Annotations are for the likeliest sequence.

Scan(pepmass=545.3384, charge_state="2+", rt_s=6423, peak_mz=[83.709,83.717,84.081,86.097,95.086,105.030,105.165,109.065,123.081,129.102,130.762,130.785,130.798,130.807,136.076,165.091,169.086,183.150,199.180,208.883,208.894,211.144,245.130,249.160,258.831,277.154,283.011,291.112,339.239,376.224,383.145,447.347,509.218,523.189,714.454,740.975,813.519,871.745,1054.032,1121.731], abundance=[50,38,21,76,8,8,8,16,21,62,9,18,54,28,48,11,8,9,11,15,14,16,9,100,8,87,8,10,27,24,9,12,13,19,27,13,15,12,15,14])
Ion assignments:
* 84.081 = Imm-K-NH3
* 86.097 = Imm-L/I
* 136.076 = Imm-Y
* 249.160 = a2
* 277.154 = b2
* 339.239 = internal PLK
* 376.224 = b3
* 714.454 = b6
* 813.519 = y7
Candidates, best first: {"YLVPLKPFL": "90%"}
Modified residues: none
Elemental formula: C57H88N10O11
Error: -1.1 ppm
Matched intensity: 44%
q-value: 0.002
Source protein: Embigin (EMB, Q6PCB8)
Position in protein: 257-265
Organism: Homo sapiens
Measured neutral mass: 1088.662 Da
Order not fixed by the main ion series: Y1-L2, P4-K6, P7-L9

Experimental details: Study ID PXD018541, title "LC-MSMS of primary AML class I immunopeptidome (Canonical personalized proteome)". Material from Homo sapiens was analysed. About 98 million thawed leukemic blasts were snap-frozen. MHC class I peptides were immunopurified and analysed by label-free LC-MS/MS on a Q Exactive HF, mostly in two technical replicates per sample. Recorded for this sample: material: leukemic blasts; clinical group: acute myeloid leukemia; extract: MHC class I peptides. Enzyme: none (no digestion step). The mass spectrometer was Q Exactive HF.